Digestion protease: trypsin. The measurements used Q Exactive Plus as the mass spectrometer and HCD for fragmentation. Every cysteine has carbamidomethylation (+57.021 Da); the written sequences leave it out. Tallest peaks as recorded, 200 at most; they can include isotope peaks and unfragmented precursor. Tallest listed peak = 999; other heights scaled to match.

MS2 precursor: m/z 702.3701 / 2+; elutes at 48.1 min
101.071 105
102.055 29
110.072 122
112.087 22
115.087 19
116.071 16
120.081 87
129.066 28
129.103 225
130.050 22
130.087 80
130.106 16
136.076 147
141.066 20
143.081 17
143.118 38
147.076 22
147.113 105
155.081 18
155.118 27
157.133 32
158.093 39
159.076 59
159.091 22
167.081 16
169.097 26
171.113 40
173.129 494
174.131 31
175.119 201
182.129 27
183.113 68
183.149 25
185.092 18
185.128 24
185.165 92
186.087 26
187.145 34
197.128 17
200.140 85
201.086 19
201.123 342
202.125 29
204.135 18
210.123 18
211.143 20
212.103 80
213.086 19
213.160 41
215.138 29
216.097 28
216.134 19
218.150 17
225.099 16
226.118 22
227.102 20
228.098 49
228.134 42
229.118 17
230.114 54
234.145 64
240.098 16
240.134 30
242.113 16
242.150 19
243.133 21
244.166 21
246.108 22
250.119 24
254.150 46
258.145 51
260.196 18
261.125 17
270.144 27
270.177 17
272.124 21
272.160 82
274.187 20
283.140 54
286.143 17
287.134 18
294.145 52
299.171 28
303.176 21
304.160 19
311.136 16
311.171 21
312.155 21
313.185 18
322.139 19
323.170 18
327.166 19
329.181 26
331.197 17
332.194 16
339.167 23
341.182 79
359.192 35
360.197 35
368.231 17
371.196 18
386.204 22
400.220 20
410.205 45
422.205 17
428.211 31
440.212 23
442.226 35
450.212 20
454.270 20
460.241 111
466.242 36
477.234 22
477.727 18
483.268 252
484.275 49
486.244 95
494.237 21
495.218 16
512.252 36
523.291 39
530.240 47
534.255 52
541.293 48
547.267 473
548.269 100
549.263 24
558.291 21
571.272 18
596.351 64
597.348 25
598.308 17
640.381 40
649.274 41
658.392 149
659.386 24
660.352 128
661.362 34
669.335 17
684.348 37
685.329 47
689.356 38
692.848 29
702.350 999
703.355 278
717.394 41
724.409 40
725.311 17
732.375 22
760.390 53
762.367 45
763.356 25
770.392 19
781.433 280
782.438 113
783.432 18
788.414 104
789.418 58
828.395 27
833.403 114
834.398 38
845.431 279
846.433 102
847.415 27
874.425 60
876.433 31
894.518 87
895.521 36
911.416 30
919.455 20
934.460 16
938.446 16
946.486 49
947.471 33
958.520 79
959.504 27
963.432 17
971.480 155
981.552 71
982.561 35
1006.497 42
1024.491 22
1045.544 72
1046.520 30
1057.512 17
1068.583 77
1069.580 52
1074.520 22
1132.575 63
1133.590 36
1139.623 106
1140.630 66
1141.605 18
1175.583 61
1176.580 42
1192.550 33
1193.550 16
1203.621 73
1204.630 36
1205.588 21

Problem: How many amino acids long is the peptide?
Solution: Length: 13 residues.

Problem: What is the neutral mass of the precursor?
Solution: Computed: 1402.726 Da. Method: (m/z − 1.00728) × 2.

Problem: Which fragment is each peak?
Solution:
| m/z | ion |
|---|---|
| 175.119 | y1 |
| 303.176 | y2 |
| 450.212 | y3 |
| 547.267 | y4 |
| 660.352 | y5 |
| 788.414 | y6 |
| 845.431 | y7 |
| 958.520 | y8 |
| 1045.544 | y9 |
| 1132.575 | y10 |
| 1203.621 | y11 |
| 201.123 | b2 |
| 272.160 | b3 |
| 359.192 | b4 |
| 158.093 | y1-NH3 |
| 483.268 | y4-CH4SO |
| 530.240 | y4-NH3 |
| 596.351 | y5-CH4SO |
| 724.409 | y6-CH4SO |
| 781.433 | y7-CH4SO |
| 828.395 | y7-NH3 |
| 894.518 | y8-CH4SO |
| 981.552 | y9-CH4SO |
| 1068.583 | y10-CH4SO |
| 1139.623 | y11-CH4SO |
| 183.113 | b2-H2O |
| 254.150 | b3-H2O |
| 341.182 | b4-H2O |
| 428.211 | b5-H2O |
| 541.293 | b6-H2O |
| 173.129 | a2 |
| 244.166 | a3 |
| 331.197 | a4 |
| 228.098 | internal ASS-H2O |
| 240.134 | internal VAS-H2O |
| 246.108 | internal ASS |
| 258.145 | internal VAS |
| 299.171 | internal LGQ |
| 386.204 | internal SLGQ |
| 101.071 | Q immonium |
| 112.087 | R-NH3 immonium |
| 174.131 | a2 13C |
| 202.125 | b2 13C |
| 484.275 | y4-CH4SO 13C |
| 548.269 | y4 13C |
| 782.438 | y7-CH4SO 13C |
| 789.418 | y6 13C |
| 846.433 | y7 13C |
| 895.521 | y8-CH4SO 13C |
| 982.561 | y9-CH4SO 13C |
| 1069.580 | y10-CH4SO 13C |
| 1140.630 | y11-CH4SO 13C |
| 1204.630 | y11 13C |

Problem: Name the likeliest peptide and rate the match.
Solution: TVASSLGQIPM(ox)QR
Match confidence: 99%

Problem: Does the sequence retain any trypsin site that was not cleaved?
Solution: No site was missed.